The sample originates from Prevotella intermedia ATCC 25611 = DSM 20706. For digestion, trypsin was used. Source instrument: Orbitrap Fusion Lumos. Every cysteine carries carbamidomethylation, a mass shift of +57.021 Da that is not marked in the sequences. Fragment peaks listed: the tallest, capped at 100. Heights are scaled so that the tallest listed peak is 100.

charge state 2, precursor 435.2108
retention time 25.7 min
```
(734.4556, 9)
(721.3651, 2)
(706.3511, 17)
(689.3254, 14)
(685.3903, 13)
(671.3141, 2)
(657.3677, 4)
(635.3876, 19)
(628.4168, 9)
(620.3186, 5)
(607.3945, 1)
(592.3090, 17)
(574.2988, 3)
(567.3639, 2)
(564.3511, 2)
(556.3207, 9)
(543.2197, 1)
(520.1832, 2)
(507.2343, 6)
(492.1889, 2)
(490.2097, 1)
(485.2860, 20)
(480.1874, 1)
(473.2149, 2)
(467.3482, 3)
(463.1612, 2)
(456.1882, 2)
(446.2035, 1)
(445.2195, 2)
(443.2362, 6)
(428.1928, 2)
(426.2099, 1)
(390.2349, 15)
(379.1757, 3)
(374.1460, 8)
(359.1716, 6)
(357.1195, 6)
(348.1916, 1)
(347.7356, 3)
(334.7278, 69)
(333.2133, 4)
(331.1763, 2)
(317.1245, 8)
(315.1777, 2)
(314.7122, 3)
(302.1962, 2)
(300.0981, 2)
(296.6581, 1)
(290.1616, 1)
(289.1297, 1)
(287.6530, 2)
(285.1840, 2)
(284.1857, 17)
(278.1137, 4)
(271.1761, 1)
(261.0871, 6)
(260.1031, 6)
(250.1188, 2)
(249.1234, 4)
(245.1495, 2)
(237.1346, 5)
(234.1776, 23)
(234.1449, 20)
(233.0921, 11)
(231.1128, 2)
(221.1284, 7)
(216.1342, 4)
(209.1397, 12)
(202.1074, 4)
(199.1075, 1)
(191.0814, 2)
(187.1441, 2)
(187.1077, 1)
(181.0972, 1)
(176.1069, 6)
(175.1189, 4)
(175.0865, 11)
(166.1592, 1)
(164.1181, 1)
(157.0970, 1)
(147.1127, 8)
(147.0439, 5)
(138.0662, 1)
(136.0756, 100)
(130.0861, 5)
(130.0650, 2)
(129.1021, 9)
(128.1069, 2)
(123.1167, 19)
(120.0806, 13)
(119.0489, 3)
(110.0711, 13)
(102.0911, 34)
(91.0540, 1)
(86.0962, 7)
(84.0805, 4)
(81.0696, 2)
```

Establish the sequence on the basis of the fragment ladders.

Neutral mass 868.407 Da (precursor m/z 435.2108, 2+).

y series, read from the C-terminus, beginning at water plus a proton (19.018):
y1 147.1127: +128.0949 = K
y2 234.1449: +87.0322 = S
y3 333.2133: +99.0684 = V
y4 390.2349: +57.0216 = G
y(n) 592.3090: +202.0741 = tentatively A + M, or D + S, order unknown
y(n) 706.3511: +114.0421 = N
From: last y ion; to: whole peptide (MH+); difference: 163.06 = Y

b ladder from the N-terminus, baseline proton = 1.007:
b2 278.1137: +277.1064 = tentatively N + Y, order unknown
b(n) 480.1874: +202.0737 = tentatively A + M, or D + S, order unknown

Together the steps give YN<gap 202.0737>GVSK, with each open stretch written as its mass.

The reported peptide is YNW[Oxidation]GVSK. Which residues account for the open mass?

202.0737 = W[Oxidation] (calculated 202.074)
Total: 868.408 Da calculated, 868.407 Da from the precursor.

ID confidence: highly likely, 90%
Interpreted peaks:
| m/z | ion |
|---|---|
| 147.11 | y1+ +K |
| 234.14 | y2+ +S |
| 333.21 | y3+ +V |
| 390.23 | y4+ +G |
| 592.31 | y5+ +W[Oxidation] |
| 296.66 | y5++ |
| 706.35 | y6+ +N |
| 278.11 | b2+ +YN |
| 480.19 | b3+ +W[Oxidation] |
| 129.10 | y1-H2O+ |
| 130.09 | y1-NH3+ |
| 216.13 | y2-H2O+ |
| 187.11 | y4-NH3++ |
| 574.30 | y5-H2O+ |
| 287.65 | y5-H2O++ |
| 689.33 | y6-NH3+ |
| 260.10 | b2-H2O+ |
| 261.09 | b2-NH3+ |
| 463.16 | b3-NH3+ |
| 520.18 | b4-NH3+ |
| 250.12 | a2+ |
| 426.21 | parent-H2O++ |
| 359.17 | int W[Oxidation]GV |
| 374.15 | int NW[Oxidation]G |
| 446.20 | int W[Oxidation]GVS |
| 473.21 | int NW[Oxidation]GV |
| 84.08 | immonium K-NH3 |
| 136.08 | immonium Y |